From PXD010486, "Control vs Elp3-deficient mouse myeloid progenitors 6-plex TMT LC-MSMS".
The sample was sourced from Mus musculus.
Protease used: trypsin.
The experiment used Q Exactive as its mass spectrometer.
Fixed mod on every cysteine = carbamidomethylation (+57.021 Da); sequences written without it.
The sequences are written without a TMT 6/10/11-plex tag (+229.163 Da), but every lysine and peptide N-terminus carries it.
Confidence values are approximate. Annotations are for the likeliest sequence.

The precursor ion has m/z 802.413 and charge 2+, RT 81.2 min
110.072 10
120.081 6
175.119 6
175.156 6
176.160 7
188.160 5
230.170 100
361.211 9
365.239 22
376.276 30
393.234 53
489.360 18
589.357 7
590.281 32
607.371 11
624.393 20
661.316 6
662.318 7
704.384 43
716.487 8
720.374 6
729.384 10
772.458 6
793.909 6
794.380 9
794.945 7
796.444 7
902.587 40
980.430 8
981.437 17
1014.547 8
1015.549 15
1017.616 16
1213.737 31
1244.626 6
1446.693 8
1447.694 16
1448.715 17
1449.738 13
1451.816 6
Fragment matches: 624.39 = y3+ +TKF; 796.44 = y5+ +GD; 1014.55 = y7+ +AF; 361.21 = b1+ +M; 590.28 = b3+ +ND; 661.32 = b4+ +A; 980.43 = b7+ +FGD; 607.37 = y3-NH3+; 120.08 = immonium F; 230.17 = intact tag
Proposed peptide: MNDAFGDTKF
Match confidence: 0.99
Could also be: none
Calculated mass: 1602.8118 Da
Bonds covered: 5 of 9
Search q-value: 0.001
Protein: Transcription intermediary factor 1-beta (Trim28, Q62318)
Species: Mus musculus
Neutral mass: 1602.811 Da
Specificity: one end was not made by the enzyme
Residues the ladder does not order: N2-D3, G6-D7, T8-F10